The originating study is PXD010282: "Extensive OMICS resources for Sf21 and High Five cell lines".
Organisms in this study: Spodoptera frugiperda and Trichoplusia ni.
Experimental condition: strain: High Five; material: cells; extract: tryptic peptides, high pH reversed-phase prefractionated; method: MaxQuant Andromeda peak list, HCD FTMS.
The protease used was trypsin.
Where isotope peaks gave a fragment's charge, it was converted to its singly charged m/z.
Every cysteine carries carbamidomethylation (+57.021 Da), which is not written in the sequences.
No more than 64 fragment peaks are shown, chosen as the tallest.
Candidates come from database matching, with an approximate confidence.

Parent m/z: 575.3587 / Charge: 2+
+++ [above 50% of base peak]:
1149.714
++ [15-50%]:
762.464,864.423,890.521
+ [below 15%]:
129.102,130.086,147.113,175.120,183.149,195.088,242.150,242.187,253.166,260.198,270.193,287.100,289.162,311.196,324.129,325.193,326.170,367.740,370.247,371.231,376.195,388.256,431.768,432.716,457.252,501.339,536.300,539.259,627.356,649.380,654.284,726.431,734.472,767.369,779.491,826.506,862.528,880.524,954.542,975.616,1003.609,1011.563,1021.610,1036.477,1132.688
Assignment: IRHEILQLK
Conf.: near certain, 99%
Other candidates: none
Mods: none; Calculated monoisotopic mass: 1148.7030 Da; Precursor mass error: -0.1 ppm; Explained intensity: 70%; Cleavages seen: 6 of 8; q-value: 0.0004; Measured neutral mass: 1148.703 Da
Peak assignments:
1149.714 → p
890.521 → b7
762.464 → b6
649.380 → b5
1003.609 → b8
147.113 → y1
260.198 → y2
975.616 → a8
536.300 → b4
129.102 → y1-18
862.528 → a7
734.472 → a6
371.231 → y3-17
325.193 → b5^2
130.086 → y1-17
253.166 → b2-17
880.524 → y7
501.339 → y4
270.193 → b2
388.256 → y3
370.247 → y3-18
242.187 → y2-18